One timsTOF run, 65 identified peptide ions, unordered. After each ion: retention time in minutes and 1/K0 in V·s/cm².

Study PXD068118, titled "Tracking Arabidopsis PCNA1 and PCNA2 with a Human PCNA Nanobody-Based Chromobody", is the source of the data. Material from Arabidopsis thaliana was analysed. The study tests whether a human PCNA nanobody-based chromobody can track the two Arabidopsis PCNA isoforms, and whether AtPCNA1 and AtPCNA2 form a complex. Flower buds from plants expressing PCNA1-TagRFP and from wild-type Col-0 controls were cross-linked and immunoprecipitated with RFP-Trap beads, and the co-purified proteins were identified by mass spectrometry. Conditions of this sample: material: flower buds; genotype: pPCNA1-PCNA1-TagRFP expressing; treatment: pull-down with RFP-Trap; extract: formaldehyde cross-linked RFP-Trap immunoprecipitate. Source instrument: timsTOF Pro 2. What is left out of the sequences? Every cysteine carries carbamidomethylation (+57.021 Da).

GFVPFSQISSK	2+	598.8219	49.5	0.921
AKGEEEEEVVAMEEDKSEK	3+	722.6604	18.3	0.983
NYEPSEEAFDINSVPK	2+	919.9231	45.9	1.106
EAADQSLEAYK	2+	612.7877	18.2	0.905
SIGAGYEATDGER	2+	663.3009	15.5	0.946
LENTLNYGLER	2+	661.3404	32.9	0.958
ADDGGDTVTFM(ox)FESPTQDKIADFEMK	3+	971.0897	64.1	1.037
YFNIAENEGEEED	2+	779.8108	35.6	0.991
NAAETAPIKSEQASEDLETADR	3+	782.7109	23.2	0.929
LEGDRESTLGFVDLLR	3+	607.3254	67.4	0.869
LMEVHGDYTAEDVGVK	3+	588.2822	30.4	0.825
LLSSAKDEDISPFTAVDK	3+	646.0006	45.5	0.860
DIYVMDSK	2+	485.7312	26.0	0.844
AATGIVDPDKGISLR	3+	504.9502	36.6	0.796
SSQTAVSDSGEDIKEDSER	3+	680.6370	13.5	0.909
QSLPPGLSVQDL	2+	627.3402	63.4	0.931
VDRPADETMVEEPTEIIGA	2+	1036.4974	55.0	1.162
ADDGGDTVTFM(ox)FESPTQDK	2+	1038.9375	45.0	1.169
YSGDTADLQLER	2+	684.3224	25.9	0.962
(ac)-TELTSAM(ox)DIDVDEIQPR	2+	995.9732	57.6	1.216
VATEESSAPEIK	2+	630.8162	15.7	0.915
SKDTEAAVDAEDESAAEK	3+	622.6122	12.8	0.818
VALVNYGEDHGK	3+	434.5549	19.5	0.757
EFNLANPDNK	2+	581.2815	26.0	0.893
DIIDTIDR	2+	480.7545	36.8	0.826
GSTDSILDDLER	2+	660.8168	52.0	0.948
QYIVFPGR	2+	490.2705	40.2	0.826
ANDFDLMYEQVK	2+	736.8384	49.6	0.997
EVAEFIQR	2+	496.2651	26.7	0.826
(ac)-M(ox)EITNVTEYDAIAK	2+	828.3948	52.7	1.069
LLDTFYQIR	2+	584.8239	53.4	0.907
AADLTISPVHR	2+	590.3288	24.3	0.913
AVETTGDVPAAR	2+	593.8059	14.6	0.881
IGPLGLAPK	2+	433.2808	38.9	0.819
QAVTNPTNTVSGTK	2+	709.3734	14.3	0.966
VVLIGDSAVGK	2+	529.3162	33.7	0.863
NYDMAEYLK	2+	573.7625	39.6	0.910
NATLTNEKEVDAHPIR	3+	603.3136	16.1	0.876
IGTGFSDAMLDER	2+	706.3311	44.3	1.002
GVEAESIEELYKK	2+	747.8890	36.1	1.066
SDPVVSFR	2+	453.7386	27.5	0.802
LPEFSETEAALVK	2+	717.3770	52.2	1.014
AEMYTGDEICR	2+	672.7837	20.6	0.956
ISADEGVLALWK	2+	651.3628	67.2	0.950
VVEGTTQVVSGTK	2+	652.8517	15.6	0.931
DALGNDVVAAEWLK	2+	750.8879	64.7	0.990
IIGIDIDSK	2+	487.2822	41.2	0.833
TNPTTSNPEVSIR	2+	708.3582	20.2	0.980
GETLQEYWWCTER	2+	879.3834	55.2	1.069
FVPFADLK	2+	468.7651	52.3	0.825
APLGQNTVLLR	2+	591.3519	38.9	0.930
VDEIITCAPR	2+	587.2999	26.6	0.890
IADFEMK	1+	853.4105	26.8	1.227
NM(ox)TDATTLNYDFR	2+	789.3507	34.7	1.035
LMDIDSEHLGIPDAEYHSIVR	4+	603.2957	58.3	0.914
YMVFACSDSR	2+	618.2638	30.6	0.935
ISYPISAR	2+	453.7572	24.6	0.802
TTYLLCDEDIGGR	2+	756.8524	41.2	1.011
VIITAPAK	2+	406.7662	20.7	0.759
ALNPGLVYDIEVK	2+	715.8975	59.7	1.014
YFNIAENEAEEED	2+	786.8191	37.7	0.998
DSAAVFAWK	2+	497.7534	44.6	0.809
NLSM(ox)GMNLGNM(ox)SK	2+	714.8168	22.5	0.996
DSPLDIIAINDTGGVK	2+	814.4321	67.0	1.048
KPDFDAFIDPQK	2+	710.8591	44.6	0.985